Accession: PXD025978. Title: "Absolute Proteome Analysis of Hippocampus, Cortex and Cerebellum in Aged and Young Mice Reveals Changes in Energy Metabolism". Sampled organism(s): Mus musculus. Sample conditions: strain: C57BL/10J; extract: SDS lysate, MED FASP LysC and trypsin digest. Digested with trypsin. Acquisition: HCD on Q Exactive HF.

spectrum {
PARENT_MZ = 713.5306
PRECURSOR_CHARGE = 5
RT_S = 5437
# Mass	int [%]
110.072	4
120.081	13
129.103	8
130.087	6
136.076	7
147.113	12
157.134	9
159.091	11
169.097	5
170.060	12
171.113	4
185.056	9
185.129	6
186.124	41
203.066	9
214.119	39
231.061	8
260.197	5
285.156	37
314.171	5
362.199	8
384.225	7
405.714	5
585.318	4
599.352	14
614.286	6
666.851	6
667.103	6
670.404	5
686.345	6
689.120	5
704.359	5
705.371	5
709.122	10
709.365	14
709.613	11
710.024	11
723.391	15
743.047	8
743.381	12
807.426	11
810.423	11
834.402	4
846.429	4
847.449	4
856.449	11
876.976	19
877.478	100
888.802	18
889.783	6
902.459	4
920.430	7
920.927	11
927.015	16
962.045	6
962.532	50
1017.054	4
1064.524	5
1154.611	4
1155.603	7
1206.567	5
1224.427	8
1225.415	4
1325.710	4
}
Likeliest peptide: DDDSNFHMDFIVAASNLRAENYDISPADRHK
ID confidence: very likely
Lower-ranked matches: none
PTMs: none
Cleavages seen: 8 of 30
Observed mass: 3562.617 Da
Interpreted peaks: immonium H at 110.07; immonium F at 120.08; y1-H2O at 129.10; y1-NH3 at 130.09; immonium Y at 136.08; y1 at 147.11; a2 at 203.07; b2 at 231.06; y6(2+) at 362.20; y7(2+) at 405.71; y18(3+) at 686.35; y19(3+) at 710.02; y6 at 723.39; y20(3+) at 743.05; y20(3+) iso1 at 743.38; y7 at 810.42; y19(2+) at 1064.52; b10 at 1224.43